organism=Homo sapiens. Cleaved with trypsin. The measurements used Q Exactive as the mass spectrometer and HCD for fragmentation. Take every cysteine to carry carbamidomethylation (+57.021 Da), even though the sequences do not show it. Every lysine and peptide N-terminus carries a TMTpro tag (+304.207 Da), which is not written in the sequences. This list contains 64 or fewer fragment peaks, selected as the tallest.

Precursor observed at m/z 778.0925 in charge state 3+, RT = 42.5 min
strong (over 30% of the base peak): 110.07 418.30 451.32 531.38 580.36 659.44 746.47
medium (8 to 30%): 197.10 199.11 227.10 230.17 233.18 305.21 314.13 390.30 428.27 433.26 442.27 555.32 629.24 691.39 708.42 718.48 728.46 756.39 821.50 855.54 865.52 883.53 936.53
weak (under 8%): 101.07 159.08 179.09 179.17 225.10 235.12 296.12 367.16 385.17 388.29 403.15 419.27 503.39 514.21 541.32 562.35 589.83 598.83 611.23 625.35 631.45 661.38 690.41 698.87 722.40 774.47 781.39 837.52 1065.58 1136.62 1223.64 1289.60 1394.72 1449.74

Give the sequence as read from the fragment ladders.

Precursor m/z = 778.0925, charge = 3+, neutral mass = 2331.256 Da.

Beginning at water plus a proton (19.018), read the y ions from the C-terminus:
y1 451.32: +432.30 = K(+304.21)
y2 580.36: +129.04 = E
y3 708.42: +128.06 = Q
y4 821.50: +113.08 = L/I
y5 936.53: +115.03 = D
y6 1065.58: +129.05 = E
y7 1136.62: +71.04 = A
y8 1223.64: +87.02 = S
y10 1449.74: +226.10 = a gap, perhaps E + P
Last y -> MH+ (whole peptide): 882.52 = unidentified residues

From the N-terminus, the b series, with one proton (1.007) as its origin:
b1 418.30: +417.29 = L/I with the terminal +304.21
b2 531.38: +113.08 = L/I
b3 659.44: +128.06 = Q
b4 746.47: +87.03 = S
b5 883.53: +137.06 = H

What the steps support is LLQSH{226.10}SAEDLQEK; they leave the rest open. L stands for leucine or isoleucine, which have the same mass.

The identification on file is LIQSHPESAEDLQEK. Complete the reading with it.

PE weighs 226.095, for the gap of 226.10.
The whole peptide comes to 2331.257 Da, against 2331.256 measured.

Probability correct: 99%
Identified fragments: 110.07 imm. H | 418.30 b1 | 746.47 b4 | 659.44 b3 | 531.38 b2 | 451.32 y1 | 580.36 y2 | 227.10 int. PE | 883.53 b5 | 305.21 whole tag | 855.54 a5 | 708.42 y3 | 728.46 b4-H2O | 390.30 a1 | 314.13 int. PES | 199.11 int. PE-CO | 629.24 int. PESAED | 821.50 y4 | 756.39 b11 2+ | 197.10 int. SH-CO | 442.27 b5 2+ | 691.39 y3-NH3 | 936.53 y5 | 718.48 a4 | 555.32 b7 2+ | 433.26 b5-H2O 2+ | 865.52 b5-H2O | 1449.74 y10 | 589.83 b8-H2O 2+ | 514.21 int. PESAE | 101.07 imm. Q | 296.12 int. PES-H2O | 1065.58 y6 | 235.12 int. HP | 385.17 int. PESA | 562.35 y2-H2O | 598.83 b8 2+ | 631.45 a3 | 1136.62 y7 | 1223.64 y8 | 225.10 int. SH | 403.15 int. SAED | 503.39 a2 | 698.87 b10 2+ | 159.08 int. SA | 690.41 y3-H2O | 625.35 b9-H2O 2+